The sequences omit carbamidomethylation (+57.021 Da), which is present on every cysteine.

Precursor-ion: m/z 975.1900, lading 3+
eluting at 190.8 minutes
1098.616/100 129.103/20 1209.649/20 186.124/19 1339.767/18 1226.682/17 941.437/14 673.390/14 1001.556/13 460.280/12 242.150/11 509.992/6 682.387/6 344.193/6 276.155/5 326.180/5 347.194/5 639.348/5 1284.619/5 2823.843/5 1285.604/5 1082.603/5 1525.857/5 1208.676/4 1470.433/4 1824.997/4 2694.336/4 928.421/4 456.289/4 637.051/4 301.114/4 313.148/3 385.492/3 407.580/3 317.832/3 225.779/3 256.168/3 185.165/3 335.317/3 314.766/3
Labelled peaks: 276.155 = y2; 347.194 = y3; 460.280 = y4; 673.390 = y6; 1001.556 = y9; 1098.616 = y10; 1226.682 = y11; 1339.767 = y12; 1525.857 = y14; 344.193 = b4; 682.387 = b8; 1284.619 = b15; 129.103 = y1-H2O; 1208.676 = y11-H2O; 1209.649 = y11-NH3; 326.180 = b4-H2O; 186.124 = internal-GK; 242.150 = internal-QL; 301.114 = internal-DGQ; 639.348 = internal-PNTINV
Sequence: GTGKPGALSGSADGQLSVLQPNTINVLAEK selected as M+1
Est. probability: 0.80
Alternatives: GTGKPGALSGSADGQ[Deamidated]LSVLQPNTINVLAEK - 0.10
From protein: Ubiquitin carboxyl-terminal hydrolase BAP1 (BAP1, Q92560) | Organism: Homo sapiens

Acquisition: Organism: Homo sapiens. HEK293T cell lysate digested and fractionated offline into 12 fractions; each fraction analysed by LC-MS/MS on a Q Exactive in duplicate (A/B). Protein cleavage by trypsin. The method of fragmentation was HCD.